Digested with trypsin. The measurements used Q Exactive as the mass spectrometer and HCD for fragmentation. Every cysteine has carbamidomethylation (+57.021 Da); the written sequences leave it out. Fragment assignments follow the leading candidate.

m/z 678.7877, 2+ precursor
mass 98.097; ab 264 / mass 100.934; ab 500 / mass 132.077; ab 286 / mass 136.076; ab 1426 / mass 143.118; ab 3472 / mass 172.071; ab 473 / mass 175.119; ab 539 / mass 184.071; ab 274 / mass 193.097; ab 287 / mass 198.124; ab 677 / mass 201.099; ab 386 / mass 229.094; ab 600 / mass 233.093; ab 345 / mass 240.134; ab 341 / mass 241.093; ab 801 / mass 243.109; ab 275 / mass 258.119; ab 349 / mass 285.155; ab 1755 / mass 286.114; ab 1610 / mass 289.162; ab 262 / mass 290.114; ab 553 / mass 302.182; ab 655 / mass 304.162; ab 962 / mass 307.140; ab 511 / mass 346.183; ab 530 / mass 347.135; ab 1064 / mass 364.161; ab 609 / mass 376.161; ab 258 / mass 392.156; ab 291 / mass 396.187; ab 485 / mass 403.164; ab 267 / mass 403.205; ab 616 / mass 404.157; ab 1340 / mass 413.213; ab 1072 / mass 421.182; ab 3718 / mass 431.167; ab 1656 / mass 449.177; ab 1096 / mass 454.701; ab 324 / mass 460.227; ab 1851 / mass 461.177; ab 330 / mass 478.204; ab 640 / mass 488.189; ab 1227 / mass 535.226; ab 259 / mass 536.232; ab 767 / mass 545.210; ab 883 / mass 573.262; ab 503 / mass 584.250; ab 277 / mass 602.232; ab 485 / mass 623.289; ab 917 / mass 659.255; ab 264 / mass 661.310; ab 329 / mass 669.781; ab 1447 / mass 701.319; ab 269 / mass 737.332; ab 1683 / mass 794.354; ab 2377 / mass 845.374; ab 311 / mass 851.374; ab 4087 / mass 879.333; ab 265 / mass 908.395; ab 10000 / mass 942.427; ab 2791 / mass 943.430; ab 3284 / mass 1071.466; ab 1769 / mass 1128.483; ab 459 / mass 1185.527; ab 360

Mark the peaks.
175.119 is y1 +R, 289.162 is y3 +GG, 346.183 is y4 +G, 403.205 is y5 +G, 460.227 is y6 +G, 623.289 is y7 +Y, 737.332 is y9 +GG, 794.354 is y10 +G, 851.374 is y11 +G, 908.395 is y12 +G, 454.701 is y12^2, 1071.466 is y13 +Y, 536.232 is y13^2, 1128.483 is y14 +G, 172.071 is b3 +GGG, 229.094 is b4 +G, 286.114 is b5 +G, 449.177 is b6 +Y, 431.167 is b6-18, 488.189 is b7-18, 545.210 is b8-18, 602.232 is b9-18, 659.255 is b10-18, 879.333 is b12-18, 201.099 is a4, 258.119 is a5, 421.182 is a6, 669.781 is parent-18^2, 136.076 is Imm-Y

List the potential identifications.
GGGGGYGGGGGYGGGGGR (99%)

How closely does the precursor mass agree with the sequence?
The theoretical m/z is 678.7874, which gives an error of +0.4 ppm.